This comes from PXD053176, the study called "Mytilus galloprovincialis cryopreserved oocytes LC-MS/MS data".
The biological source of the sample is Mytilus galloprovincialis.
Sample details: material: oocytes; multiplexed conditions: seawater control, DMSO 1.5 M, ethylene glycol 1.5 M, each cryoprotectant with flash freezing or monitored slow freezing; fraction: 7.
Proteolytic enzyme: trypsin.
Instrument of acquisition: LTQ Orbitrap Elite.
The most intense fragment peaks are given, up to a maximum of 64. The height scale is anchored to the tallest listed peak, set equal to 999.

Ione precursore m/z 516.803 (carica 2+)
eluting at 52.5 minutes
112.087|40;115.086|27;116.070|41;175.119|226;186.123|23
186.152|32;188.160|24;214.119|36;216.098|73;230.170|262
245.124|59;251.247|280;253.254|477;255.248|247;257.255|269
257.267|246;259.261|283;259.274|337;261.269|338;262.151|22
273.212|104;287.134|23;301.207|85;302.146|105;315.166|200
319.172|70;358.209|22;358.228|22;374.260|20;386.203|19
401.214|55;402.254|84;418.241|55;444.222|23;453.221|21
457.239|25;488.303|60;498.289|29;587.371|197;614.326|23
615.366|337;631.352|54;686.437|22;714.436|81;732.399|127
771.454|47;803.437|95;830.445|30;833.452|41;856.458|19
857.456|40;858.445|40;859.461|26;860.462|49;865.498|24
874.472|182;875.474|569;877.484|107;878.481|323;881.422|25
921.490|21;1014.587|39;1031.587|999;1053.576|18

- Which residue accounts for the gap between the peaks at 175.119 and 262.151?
  A difference of 87.032 is observed; it matches serine (S), residue mass 87.032.

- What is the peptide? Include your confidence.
  (+229.16)-ATNVVGSR
Estimated probability: 90%

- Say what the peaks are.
  b4	615.366
tag ion	230.170
y1	175.119
TNV internal	315.166
a4	587.371
y7	732.399
y3-NH3	302.146
a1	273.212
b1	301.207
b2	402.254
b5	714.436
y3	319.172
a3	488.303
y2-NH3	245.124
y4-NH3	401.214
y4	418.241
y6	631.352
b6	771.454
immonium R-NH3	112.087
b3-H2O	498.289
y6-NH3	614.326
y2	262.151
a5	686.437
a2	374.260

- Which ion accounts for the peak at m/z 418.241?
  m/z 418.241 is labelled y4, which refers to the last 4 residues (VGSR), charge 1+.

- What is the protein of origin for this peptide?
  Hemicentin (MGAL_10B047027, A0A8B6FU41), residues 2514 to 2521.

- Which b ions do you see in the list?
  b1, b2, b4, b5 and b6.

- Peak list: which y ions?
  y1, y2, y3, y4, y6 and y7.